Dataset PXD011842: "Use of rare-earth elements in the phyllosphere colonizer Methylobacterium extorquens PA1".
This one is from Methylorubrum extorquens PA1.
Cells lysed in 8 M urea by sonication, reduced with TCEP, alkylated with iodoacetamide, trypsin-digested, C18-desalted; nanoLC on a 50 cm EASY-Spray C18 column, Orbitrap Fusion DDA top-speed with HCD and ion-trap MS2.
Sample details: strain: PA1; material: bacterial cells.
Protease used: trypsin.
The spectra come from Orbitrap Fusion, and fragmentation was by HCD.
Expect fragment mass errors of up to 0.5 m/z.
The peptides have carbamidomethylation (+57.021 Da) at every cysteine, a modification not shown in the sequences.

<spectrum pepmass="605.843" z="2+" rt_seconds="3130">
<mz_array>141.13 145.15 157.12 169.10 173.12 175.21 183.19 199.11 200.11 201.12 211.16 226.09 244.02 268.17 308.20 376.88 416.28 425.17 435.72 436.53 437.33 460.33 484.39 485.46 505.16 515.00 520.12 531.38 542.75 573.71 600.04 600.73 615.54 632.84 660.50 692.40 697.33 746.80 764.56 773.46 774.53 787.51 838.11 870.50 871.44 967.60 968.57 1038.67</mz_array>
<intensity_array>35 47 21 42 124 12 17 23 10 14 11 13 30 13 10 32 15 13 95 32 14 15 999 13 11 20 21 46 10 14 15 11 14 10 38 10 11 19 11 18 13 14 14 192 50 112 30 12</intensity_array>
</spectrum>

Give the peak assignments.
145.15 [a2], 157.12 [y1-18], 173.12 [b2], 244.02 [b3], 435.72 [y8^2], 460.33 [y4], 484.39 [y9^2], 520.12 [y10^2], 531.38 [y5], 660.50 [y6], 870.50 [y8], 871.44 [y8 isotope], 967.60 [y9], 968.57 [y9 isotope]

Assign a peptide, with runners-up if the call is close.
{"TAAPPLEAIATR": 0.99}